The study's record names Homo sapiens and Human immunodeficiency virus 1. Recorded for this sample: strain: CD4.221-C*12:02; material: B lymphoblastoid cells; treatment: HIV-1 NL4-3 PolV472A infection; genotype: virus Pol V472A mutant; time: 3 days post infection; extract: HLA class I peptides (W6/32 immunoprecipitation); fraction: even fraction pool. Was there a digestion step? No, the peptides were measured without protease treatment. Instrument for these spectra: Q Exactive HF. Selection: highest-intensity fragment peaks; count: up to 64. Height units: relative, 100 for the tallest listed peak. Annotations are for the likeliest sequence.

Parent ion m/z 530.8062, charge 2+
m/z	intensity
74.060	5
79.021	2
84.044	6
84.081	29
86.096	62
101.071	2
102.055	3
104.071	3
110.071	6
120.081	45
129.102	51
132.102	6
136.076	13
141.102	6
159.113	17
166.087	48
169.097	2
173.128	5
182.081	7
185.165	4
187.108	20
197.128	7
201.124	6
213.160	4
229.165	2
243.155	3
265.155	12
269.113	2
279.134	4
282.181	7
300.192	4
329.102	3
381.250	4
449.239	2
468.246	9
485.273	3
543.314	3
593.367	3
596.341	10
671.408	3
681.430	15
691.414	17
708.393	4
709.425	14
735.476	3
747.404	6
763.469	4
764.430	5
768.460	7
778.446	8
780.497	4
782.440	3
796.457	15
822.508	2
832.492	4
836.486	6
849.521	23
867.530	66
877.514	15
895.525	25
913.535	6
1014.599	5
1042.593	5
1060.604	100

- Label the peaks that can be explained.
  166.087 -> y1; 265.155 -> y2; 593.367 -> y5; 708.393 -> y6; 836.486 -> y7; 468.246 -> b4; 596.341 -> b5; 709.425 -> b6; 796.457 -> b7; 895.525 -> b8; 691.414 -> b6-H2O; 778.446 -> b7-H2O; 877.514 -> b8-H2O; 84.044 -> a1; 197.128 -> a2; 681.430 -> a6; 768.460 -> a7; 867.530 -> a8; 1060.604 -> prec; 282.181 -> internal-ISV-H2O; 300.192 -> internal-ISV; 84.081 -> K-NH3 immonium; 86.096 -> L/I immonium; 101.071 -> Q immonium; 120.081 -> F immonium

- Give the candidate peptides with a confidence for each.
  (-17.03)-QLKDKISVF, 0.99

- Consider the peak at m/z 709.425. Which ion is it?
  Identity of m/z 709.425: b6 - the first 6 residues (QLKDKI), charge 1+.

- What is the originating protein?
  Protein rogdi homolog (ROGDI, Q9GZN7, Homo sapiens), residues 270 to 278.